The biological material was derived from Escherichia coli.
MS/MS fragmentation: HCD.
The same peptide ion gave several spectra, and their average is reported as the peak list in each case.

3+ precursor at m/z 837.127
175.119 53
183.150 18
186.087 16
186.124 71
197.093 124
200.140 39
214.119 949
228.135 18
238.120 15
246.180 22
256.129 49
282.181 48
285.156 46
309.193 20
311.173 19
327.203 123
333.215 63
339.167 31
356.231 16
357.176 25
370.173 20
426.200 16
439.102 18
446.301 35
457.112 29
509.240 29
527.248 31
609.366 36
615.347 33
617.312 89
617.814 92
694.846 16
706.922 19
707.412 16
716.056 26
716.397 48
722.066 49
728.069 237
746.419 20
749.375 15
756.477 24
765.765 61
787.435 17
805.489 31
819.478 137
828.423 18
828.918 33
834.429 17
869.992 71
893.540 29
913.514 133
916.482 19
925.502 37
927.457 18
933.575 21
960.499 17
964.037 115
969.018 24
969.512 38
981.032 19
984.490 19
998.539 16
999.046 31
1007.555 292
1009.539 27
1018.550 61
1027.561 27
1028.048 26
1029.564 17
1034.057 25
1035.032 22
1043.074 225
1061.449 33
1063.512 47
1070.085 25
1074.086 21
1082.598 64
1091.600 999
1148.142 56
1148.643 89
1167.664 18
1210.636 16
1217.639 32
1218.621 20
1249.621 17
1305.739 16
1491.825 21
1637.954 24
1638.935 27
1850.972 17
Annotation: y2 +VK at 246.180, y3 +S at 333.215, y4 +L at 446.301, y5 +Y at 609.366, y7 +PV at 805.489, y8 +K at 933.575, y12 2+ at 706.922, y14 +PQ at 1637.954, y14 2+ at 819.478, y15 2+ +T at 869.992, y16 2+ +S at 913.514, y17 2+ +T at 964.037, y18 2+ +S at 1007.555, y19 2+ +A at 1043.074, y20 2+ +P at 1091.600, y20 3+ at 728.069, y21 2+ +L at 1148.142, y21 3+ at 765.765, b10 at 969.512, y18-H2O 2+ at 998.539, y18-NH3 2+ at 999.046, y19-H2O 2+ at 1034.057, y20-H2O 2+ at 1082.598, b2-H2O at 197.093, internal-PAS-H2O at 238.120, internal-PAS at 256.129, internal-LPA at 282.181, internal-PAST at 357.176, y12 2+ 13C at 707.412, y21 2+ 13C at 1148.643, y14 13C at 1638.935
What it could be:
1. VN(+0.98)LPASTSTPQPRPEKPVYLSVK [firm, 99%]
Modifications: deamidation on N2; Elemental formula: C113H185N29O35; Monoisotopic mass: 2508.3588 Da; Intensity explained: 54%; Protein: Biopolymer transport protein ExbD (exbD, P0ABV2); Protein's organism: Escherichia coli; Residues whose order the peaks leave open: V1-N2, P12-E15, P17-V18, V22-K23